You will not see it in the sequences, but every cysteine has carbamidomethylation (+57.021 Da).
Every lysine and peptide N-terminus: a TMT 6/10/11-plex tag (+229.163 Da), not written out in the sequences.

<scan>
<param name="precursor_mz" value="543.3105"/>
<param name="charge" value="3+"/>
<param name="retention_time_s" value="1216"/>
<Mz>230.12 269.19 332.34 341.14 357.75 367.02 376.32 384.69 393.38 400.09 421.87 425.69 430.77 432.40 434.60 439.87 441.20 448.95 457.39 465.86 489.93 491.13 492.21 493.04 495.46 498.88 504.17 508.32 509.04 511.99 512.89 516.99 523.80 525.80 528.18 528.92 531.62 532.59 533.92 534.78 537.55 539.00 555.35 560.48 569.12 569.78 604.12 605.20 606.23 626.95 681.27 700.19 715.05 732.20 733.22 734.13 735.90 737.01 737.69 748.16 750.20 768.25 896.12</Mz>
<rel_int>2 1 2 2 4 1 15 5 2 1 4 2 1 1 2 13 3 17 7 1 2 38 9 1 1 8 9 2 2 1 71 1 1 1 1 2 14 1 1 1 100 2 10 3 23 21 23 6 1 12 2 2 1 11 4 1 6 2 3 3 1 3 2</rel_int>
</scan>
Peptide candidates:
#1 VAHSGSQQIDK 99%
Modified residues: only the fixed ones
Precursor error: +0.1 ppm
Share of listed intensity explained: 72%
Cleavages seen: 5 of 10
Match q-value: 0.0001
From protein: SCY1-like protein 2 (Scyl2, Q8CFE4)
Location: 637-647
What each peak is: 376.32: y1 | 384.69: b6++ | 439.87: b7-H2O++ | 448.95: b7++ | 491.13: y2 | 492.21: y2 isotope | 504.17: b8-NH3++ or b8-H2O++ | 512.89: b8++ | 537.55: parent-H2O+++ | 569.12: b9++ | 604.12: y3 | 605.20: y3 isotope | 626.95: b10++ | 732.20: y4 | 733.22: y4 isotope | 768.25: b6

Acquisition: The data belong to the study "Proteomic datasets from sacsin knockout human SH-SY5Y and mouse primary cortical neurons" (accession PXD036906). The sample comes from Mus musculus. Proteolytic enzyme: trypsin. The method of fragmentation was CID. Fragment masses are of low resolution, good to about 0.5 m/z.